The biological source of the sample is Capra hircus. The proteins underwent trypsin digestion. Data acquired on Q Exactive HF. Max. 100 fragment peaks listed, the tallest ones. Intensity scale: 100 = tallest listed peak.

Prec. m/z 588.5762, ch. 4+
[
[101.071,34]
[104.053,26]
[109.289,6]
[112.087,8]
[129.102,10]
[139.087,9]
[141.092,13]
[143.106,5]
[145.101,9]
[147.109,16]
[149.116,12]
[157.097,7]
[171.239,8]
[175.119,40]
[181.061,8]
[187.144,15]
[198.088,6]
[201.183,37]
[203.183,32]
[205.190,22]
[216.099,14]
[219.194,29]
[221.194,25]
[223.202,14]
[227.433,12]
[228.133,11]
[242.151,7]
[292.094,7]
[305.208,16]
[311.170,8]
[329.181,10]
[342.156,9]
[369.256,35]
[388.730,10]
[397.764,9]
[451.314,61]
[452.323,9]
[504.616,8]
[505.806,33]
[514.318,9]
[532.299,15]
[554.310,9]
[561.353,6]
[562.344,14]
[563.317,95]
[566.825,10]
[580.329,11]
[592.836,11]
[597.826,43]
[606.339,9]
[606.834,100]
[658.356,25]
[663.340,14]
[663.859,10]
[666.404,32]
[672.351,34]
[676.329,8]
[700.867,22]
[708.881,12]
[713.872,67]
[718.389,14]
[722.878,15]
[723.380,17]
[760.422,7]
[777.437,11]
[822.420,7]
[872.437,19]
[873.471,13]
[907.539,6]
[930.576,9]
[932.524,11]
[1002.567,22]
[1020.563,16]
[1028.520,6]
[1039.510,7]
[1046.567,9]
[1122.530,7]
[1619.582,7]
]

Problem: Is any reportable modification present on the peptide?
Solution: Reportable modification: yes; an iTRAQ 8-plex tag on the N-terminus, an iTRAQ 8-plex tag on K1 and an iTRAQ 8-plex tag on K13.

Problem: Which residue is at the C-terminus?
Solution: Lysine, written K.

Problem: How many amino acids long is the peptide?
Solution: The peptide has 13 residues.

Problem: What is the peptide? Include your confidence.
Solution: [iTRAQ8plex]-K[iTRAQ8plex]GTDDSMTLQSQK[iTRAQ8plex] [firm, 99%]

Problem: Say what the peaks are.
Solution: Q immonium = 101.071, M immonium = 104.053, tag ion = 305.208, LQS-18 internal = 311.170, LQS internal = 329.181, b1(2+) = 369.256, y4-18(2+) = 388.730, b2(2+) = 397.764, y1 = 451.314, b4(2+) = 505.806, b5-18(2+) = 554.310, y2-17 = 562.344, b5(2+) = 563.317, b6-18(2+) = 597.826, b6(2+) = 606.834, b7-18(2+) = 663.340, y3 = 666.404, b7(2+) = 672.351, b8-18(2+) = 713.872, b8(2+) = 722.878, b8(2+) isotope = 723.380, y4-17 = 777.437, y5 = 907.539

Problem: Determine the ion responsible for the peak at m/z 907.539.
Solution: That's y5 at m/z 907.539, in other words the last 5 residues (LQSQK), charge 1+.

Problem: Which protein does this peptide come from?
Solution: 18 kDa Sin3-associated polypeptide (A0A8C2S3A2), residues 53 to 65.

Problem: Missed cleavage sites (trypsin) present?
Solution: missed=1; after K1.

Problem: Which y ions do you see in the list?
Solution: y1, y3 and y5.